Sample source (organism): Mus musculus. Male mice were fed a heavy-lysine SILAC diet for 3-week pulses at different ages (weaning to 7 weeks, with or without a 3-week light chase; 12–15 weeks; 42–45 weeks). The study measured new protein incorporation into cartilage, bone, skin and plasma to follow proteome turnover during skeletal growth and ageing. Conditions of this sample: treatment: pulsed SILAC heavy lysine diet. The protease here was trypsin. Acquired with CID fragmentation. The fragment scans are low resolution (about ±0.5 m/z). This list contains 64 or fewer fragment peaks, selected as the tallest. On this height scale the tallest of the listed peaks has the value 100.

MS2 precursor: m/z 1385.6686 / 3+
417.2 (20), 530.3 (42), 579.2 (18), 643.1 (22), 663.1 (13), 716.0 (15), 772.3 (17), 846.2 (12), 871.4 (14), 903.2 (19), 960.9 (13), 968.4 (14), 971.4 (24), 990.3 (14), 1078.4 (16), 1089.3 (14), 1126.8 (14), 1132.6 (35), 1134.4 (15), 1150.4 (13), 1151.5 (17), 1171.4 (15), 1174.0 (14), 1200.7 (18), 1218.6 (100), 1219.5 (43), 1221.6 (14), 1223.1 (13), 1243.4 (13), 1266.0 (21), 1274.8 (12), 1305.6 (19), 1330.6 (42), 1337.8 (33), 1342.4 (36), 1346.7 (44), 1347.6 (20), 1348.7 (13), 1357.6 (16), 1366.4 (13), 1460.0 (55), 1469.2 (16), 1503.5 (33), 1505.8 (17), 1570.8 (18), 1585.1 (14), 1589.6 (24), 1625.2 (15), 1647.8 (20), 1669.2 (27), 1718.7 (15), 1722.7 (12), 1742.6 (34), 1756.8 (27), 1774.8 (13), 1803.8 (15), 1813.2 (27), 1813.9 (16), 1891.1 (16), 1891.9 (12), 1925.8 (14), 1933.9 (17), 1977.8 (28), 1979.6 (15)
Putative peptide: EVEEWFTTQSEELNKQVVSSSEQLQSC(cam)QAEIIELR with an M+1 precursor
Confidence: 65%
Competing matches: EVEEWFTTQSEELNKQ(deam)VVSSSEQLQSC(cam)QAEIIELR (10%); EVEEWFTTQSEELN(deam)KQVVSSSEQLQSC(cam)QAEIIELR (5%)
Protein match: Keratin, type I cuticular Ha4 (Krt34, Q9D646)
Taxon: Mus musculus
Peak annotations, taking the likeliest candidate:
417.2 20 y3
530.3 42 y4
579.2 18 none
643.1 22 none
663.1 13 none
716.0 15 none
772.3 17 y6
846.2 12 none
871.4 14 none
903.2 19 b7-H2O
960.9 13 none
968.4 14 none
971.4 24 y8
990.3 14 b16^2
1078.4 16 none
1089.3 14 b18^2
1126.8 14 none
1132.6 35 b19^2
1134.4 15 none
1150.4 13 b9
1151.5 17 none
1171.4 15 none
1174.0 14 none
1200.7 18 none
1218.6 100 y10
1219.5 43 y10 13C
1221.6 14 none
1223.1 13 none
1243.4 13 none
1266.0 21 none
1274.8 12 none
1305.6 19 none
1330.6 42 y23^2
1337.8 33 none
1342.4 36 y34^3
1346.7 44 y11
1347.6 20 y11 13C
1348.7 13 none
1357.6 16 none
1366.4 13 b11
1460.0 55 none
1469.2 16 b25^2
1503.5 33 b26-H2O^2 or b26-NH3^2
1505.8 17 none
1570.8 18 y13-NH3
1585.1 14 none
1589.6 24 none
1625.2 15 none
1647.8 20 none
1669.2 27 none
1718.7 15 none
1722.7 12 b14
1742.6 34 none
1756.8 27 none
1774.8 13 none
1803.8 15 y15
1813.2 27 b31^2
1813.9 16 none
1891.1 16 y16
1891.9 12 y16 13C
1925.8 14 none
1933.9 17 b33^2
1977.8 28 y17
1979.6 15 none